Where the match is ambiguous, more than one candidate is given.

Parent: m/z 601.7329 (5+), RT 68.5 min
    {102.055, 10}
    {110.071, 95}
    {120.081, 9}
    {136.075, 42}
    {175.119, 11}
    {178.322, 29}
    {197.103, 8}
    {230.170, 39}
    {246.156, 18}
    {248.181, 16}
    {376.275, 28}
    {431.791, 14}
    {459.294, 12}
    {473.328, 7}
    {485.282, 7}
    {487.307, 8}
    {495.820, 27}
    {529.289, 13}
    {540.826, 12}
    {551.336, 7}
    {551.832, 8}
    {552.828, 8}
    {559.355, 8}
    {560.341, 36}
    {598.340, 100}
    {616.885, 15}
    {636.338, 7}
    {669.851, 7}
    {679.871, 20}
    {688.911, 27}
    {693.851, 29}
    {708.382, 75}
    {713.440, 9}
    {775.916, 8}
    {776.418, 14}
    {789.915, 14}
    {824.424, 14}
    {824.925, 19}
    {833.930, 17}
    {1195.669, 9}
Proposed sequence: [TMT6plex]-TK[Succinyl]LEQQVDDLEGSLEQEK[TMT6plex]K[TMT6plex] (0.70); alternatively none of these (0.30)
Measured neutral mass: 3003.628 Da
What each peak is: [(376.275, "y1"), (431.791, "y3(2+)"), (495.820, "y4(2+)"), (560.341, "y5(2+)"), (616.885, "y6(2+)"), (688.911, "y8(2+)"), (529.289, "b6(2+)"), (636.338, "b8(2+)"), (693.851, "b9(2+)"), (487.307, "y4-NH3(2+)"), (551.336, "y5-H2O(2+)"), (551.832, "y5-NH3(2+)"), (102.055, "imm. E"), (230.170, "intact tag")]

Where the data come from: Origin (species): Mus musculus. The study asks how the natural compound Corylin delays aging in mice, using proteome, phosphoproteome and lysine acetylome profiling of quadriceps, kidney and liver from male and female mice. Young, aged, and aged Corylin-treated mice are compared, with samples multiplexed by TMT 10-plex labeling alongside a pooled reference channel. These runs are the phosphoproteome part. Sample details: strain: C57BL/6J; material: quadriceps muscle; extract: TiO2 phosphopeptide enrichment (acetyl-lysine flow-through); sex: female; mixed groups: young, aged, aged + Corylin, pooled reference. Protease: trypsin. The measurements were made on Orbitrap Fusion Lumos.